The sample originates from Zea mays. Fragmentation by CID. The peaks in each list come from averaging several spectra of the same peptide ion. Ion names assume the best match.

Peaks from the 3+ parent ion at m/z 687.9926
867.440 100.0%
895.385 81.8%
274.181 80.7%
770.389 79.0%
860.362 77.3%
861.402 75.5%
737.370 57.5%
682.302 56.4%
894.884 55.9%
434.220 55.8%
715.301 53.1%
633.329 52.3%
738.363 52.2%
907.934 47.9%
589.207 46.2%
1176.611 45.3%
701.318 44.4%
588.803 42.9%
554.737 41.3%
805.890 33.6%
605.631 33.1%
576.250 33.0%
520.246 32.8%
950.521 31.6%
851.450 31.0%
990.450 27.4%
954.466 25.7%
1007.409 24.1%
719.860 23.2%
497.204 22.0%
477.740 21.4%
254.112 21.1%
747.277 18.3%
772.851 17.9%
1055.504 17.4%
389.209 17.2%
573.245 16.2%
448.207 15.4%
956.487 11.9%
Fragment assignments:
ion	m/z
y2	274.181
y3	389.209
y4	520.246
y5	633.329
y6	770.389
y7	867.440
y7^2+	434.220
y8	954.466
y8^2+	477.740
y9	1055.504
y13^2+	737.370
y14^2+	805.890
y16^2+	907.934
y16^3+	605.631
b5	589.207
b7	747.277
b8	860.362
b9	1007.409
b10^2+	554.737
b13^2+	715.301
b16^2+	894.884
parent-NH3^3+	682.302
HLMD internal	497.204
b16^2+ isotope	895.385
Sequence: SC(+57.02)GFHTGLFTSPHLMDVR
Assignment confidence: 0.99
Other contenders: none close
Elemental formula: C90H136N26O26S2; Theoretical neutral mass: 2060.9561 Da; Intensity explained: 70%